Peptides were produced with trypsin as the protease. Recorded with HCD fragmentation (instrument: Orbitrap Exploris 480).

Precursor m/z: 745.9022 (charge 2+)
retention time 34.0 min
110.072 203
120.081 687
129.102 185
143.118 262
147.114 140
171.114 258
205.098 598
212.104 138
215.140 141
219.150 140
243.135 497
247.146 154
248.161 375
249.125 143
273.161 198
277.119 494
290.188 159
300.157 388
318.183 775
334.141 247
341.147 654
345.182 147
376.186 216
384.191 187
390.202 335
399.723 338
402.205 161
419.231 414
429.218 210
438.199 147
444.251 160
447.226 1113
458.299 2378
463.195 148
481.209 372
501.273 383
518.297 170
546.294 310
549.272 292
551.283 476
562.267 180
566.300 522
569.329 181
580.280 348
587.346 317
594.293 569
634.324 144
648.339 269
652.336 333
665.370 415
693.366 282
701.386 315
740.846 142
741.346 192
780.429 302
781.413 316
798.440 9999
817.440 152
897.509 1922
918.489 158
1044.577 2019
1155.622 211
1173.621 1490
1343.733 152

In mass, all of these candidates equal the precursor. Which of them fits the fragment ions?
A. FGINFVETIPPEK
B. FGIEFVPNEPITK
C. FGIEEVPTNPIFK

Option B.

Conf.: confident, 99%
Fragment matches: y1+ (147.114), y2+ (248.161), y4+ (458.299), y5+ (587.346), y6+ (701.386), y7+ (798.440), y7++ (399.723), y8+ (897.509), y9+ (1044.577), y10+ (1173.621), y12+ (1343.733), b2+ (205.098), b3+ (318.183), b4+ (447.226), b5+ (594.293), b6+ (693.366), y1-H2O+ (129.102), y5-H2O+ (569.329), y7-H2O+ (780.429), y7-NH3+ (781.413), b4-H2O+ (429.218), a3+ (290.188), a4+ (419.231), a5+ (566.300), a6+ (665.370), int GI-CO (143.118), int GI (171.114), int PN (212.104), int IT (215.140), int FV-CO (219.150), int IE (243.135), int FV (247.146), int EF-CO (249.125), int EF (277.119), int GIE (300.157), int PNE (341.147), int EFV (376.186), int IEF (390.202), int PNEP (438.199), int PNEPI (551.283), int PNEPIT (652.336), immonium F (120.081)